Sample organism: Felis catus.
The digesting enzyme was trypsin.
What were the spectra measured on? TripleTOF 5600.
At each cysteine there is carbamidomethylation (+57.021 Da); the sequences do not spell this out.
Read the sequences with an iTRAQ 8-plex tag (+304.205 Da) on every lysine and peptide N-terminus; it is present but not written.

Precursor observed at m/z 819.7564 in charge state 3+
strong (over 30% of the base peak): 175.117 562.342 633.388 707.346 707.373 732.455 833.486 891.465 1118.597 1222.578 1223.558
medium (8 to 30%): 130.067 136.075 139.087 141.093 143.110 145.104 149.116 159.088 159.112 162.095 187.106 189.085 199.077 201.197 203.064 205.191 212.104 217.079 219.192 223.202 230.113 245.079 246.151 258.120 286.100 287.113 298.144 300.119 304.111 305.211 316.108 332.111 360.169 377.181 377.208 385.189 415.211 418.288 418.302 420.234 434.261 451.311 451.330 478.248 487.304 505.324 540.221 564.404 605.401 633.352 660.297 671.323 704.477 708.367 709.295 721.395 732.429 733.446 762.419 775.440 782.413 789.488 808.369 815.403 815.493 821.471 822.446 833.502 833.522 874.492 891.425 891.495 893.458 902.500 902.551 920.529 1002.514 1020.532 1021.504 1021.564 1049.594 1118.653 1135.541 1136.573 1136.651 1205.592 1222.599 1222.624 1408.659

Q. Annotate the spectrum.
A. y1 at 175.117, y4 at 478.248, y6 at 707.346, y8 at 891.465, y9 at 1020.532, y10 at 1135.541, y11 at 1222.578, y13 at 1408.659, b1 at 418.302, b2 at 505.324, b3 at 562.342, b4 at 633.388, b5 at 732.455, b6 at 833.502, b7 at 920.529, b8 at 1049.594, y3-NH3 at 360.169, y9-H2O at 1002.514, b6-H2O at 815.493, b9-H2O at 1118.597, internal SES at 304.111, internal SDE at 332.111, cleaved tag at 305.211

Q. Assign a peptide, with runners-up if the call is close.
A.
1. LSGAVTSESVSDEAITQTMAR, 99%

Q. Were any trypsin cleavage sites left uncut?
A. It has none.

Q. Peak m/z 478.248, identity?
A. m/z 478.248 is assigned as y4, that is, the last 4 residues (TMAR), charge 1+.

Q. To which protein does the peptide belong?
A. Threonine synthase-like 2 (THNSL2, A0ABI7W0C8), residues 365 to 385.